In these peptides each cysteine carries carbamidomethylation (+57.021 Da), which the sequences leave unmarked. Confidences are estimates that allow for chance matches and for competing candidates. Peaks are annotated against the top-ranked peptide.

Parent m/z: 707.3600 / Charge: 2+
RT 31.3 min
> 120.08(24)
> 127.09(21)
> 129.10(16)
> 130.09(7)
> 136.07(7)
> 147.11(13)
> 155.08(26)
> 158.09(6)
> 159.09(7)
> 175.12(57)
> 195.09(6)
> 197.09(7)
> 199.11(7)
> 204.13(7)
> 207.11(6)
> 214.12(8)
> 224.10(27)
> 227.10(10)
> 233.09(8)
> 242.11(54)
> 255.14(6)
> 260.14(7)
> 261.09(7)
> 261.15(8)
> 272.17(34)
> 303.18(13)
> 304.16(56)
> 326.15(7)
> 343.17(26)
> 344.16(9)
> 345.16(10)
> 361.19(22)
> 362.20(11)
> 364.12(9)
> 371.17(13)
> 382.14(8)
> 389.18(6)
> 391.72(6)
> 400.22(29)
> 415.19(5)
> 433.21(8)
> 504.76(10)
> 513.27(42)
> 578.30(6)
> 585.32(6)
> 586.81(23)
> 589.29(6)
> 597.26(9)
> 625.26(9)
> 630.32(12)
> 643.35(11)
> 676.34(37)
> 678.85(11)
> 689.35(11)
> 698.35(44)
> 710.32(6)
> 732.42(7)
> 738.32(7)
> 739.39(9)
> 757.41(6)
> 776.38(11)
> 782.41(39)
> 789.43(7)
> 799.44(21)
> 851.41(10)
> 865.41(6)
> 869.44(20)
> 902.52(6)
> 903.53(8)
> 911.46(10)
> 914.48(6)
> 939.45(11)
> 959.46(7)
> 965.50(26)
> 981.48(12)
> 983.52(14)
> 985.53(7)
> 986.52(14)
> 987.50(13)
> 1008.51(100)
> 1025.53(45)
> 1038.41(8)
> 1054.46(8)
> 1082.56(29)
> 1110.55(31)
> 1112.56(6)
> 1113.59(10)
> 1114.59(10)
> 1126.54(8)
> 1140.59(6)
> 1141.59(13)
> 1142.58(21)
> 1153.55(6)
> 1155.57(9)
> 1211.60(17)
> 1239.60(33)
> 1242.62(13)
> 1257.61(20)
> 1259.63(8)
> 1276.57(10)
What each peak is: 175.12 (y1 +R); 304.16 (y2 +E); 433.21 (y3 +E); 799.44 (y6 +PLR); 400.22 (y6 2+); 1025.53 (y8 +PE); 513.27 (y8 2+); 586.81 (y9 2+ +F); 1259.63 (y10 +S); 630.32 (y10 2+); 678.85 (y11 2+ +P); 155.08 (b2 +GP); 242.11 (b3 +S); 389.18 (b4 +F); 1110.55 (b10); 1239.60 (b11 +E); 158.09 (y1-NH3); 415.19 (y3-H2O); 782.41 (y6-NH3); 391.72 (y6-NH3 2+); 911.46 (y7-NH3); 1008.51 (y8-NH3); 504.76 (y8-NH3 2+); 1155.57 (y9-NH3); 578.30 (y9-NH3 2+); 1242.62 (y10-NH3); 224.10 (b3-H2O); 371.17 (b4-H2O); 597.26 (b6-H2O); 127.09 (a2); 214.12 (a3); 361.19 (a4); 1082.56 (a10); 1211.60 (a11); 698.35 (p-H2O 2+); 199.11 (internal PE-CO); 227.10 (internal PE); 120.08 (imm(F))
Ranked matches:
1. GPSFPEPLREER: very high
Molecular formula: C62H96N18O20
Theoretical neutral mass: 1412.7048 Da
Mass error: +0.4 ppm
Share of listed intensity explained: 58%
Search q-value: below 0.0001
Organism: Mus musculus

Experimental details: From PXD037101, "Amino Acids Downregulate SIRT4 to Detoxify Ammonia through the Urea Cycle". Material from Mus musculus was analysed. Sample conditions: material: liver; extract: carbamyl-lysine peptide immunoenrichment. Peptides were generated by digestion with trypsin. The instrument in this experiment was Orbitrap Fusion Lumos; ions were fragmented by HCD.